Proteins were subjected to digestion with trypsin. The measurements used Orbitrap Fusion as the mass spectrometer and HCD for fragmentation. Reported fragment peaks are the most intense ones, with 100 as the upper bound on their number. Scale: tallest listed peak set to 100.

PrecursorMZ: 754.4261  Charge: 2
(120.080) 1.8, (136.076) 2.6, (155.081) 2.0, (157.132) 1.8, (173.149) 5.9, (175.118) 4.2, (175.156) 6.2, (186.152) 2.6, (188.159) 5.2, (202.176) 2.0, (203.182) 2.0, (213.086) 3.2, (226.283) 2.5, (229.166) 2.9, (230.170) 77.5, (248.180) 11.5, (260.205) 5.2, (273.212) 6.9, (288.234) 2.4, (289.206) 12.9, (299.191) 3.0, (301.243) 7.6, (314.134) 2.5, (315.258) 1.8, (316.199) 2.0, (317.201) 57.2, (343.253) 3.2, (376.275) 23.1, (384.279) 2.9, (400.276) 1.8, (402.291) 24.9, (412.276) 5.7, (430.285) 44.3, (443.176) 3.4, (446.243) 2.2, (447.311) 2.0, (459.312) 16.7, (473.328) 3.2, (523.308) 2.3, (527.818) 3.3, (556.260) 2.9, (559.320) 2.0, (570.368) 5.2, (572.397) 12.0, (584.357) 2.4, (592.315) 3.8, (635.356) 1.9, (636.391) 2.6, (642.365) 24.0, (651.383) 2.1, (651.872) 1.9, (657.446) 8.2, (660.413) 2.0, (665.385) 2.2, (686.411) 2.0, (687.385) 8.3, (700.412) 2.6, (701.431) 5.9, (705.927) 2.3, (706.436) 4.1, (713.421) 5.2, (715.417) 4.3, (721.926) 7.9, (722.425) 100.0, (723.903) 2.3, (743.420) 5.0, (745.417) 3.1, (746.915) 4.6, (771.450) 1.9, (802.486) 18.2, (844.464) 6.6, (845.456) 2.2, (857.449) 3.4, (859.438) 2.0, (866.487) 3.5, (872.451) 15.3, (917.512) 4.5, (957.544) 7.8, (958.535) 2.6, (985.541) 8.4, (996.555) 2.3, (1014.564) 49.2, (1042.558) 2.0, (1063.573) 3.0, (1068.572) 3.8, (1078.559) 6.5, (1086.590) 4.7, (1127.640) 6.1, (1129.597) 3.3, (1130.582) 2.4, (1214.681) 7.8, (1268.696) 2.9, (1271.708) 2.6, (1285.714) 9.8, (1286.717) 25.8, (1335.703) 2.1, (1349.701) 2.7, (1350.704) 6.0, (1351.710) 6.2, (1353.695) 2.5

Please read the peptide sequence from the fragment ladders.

The precursor ion at m/z 754.4261 carries charge 2+, so its neutral mass is 1506.838 Da.

y-ion series, C-terminus onward, starting at 19.018 (water plus a proton):
y1 376.275: +357.257 = K(+229.16)
y2 523.308: +147.033 = M(+15.99)
y3 636.391: +113.083 = L/I
y5 866.487: +230.096 = possibly E + T, or M + V
y7 1078.559: +212.072 = possibly D + P
Subtracting the last y ion from MH+: 429.29 = possibly L/I + S, or T + V, after taking off the terminal +229.16

Series: b; read from: N-terminus; start: a proton (1.007):
b1 317.201: +316.194 = S with the terminal +229.16
b2 430.285: +113.084 = L/I
b4 642.365: +212.080 = possibly D + P
b5 743.420: +101.055 = T
b6 872.451: +129.031 = E
b7 985.541: +113.090 = L/I
What is left from the last b ion to MH+ less water: 504.29 = possibly K(+229.16) + M(+15.99)

Combined: (+229.16)-SL[212.080 Da]TELM(+15.99)K(+229.16). These steps give only the mass of each gap. Any L could be I.

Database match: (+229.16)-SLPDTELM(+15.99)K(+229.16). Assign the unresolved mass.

The gap of 212.080 is PD, calculated 212.080.
The whole peptide comes to 1506.837 Da, against 1506.838 measured.

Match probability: 0.99
Fragment assignments: 376.275 y1+, 523.308 y2+, 636.391 y3+, 866.487 y5+, 1078.559 y7+, 317.201 b1+, 430.285 b2+, 642.365 b4+, 743.420 b5+, 872.451 b6+, 985.541 b7+, 459.312 y2-CH4SO+, 572.397 y3-CH4SO+, 802.486 y5-CH4SO+, 917.512 y6-CH4SO+, 1014.564 y7-CH4SO+, 412.276 b2-H2O+, 1068.572 b8-CH4SO+, 289.206 a1+, 402.291 a2+, 715.417 a5+, 844.464 a6+, 957.544 a7+, 722.425 parent-CH4SO++, 745.417 parent-H2O++, 314.134 int PDT, 443.176 int PDTE, 556.260 int PDTEL, 230.170 tag ion